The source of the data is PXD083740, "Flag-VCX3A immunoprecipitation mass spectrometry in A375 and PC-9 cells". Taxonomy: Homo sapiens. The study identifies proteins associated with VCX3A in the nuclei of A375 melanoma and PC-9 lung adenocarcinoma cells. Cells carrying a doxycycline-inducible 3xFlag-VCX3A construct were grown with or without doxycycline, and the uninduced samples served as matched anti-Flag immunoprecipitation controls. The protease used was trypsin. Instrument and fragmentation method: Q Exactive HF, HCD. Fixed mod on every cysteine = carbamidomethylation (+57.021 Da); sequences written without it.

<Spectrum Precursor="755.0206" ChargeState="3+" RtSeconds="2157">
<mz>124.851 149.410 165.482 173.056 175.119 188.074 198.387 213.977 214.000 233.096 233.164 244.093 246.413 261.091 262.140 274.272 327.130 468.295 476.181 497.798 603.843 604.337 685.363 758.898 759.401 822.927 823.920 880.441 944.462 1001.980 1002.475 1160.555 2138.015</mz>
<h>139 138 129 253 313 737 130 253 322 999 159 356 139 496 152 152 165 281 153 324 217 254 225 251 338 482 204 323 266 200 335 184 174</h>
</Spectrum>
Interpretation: MEDGADGAFYPDEIQRPPVR
Reliability: 99%
Modified residues: none
Precursor mass error: +1.1 ppm
Bond coverage: 9 of 19
Protein: Isoform 2 of Tax1-binding protein 1 (TAX1BP1, Q86VP1-2)
Taxon: Homo sapiens
Precursor neutral mass: 2262.040 Da
Assigned peaks:
- y1, 175.12
- y4, 468.30
- y8^2, 497.80
- y11^2, 685.36
- y12^2, 758.90
- y14^2, 822.93
- y15^2, 880.44
- y17^2, 944.46
- y18^2, 1001.98
- b2, 261.09
- a2, 233.10
- DG internal, 173.06
- DGA internal, 244.09
- y12^2 M+1, 759.40
- y18^2 M+1, 1002.48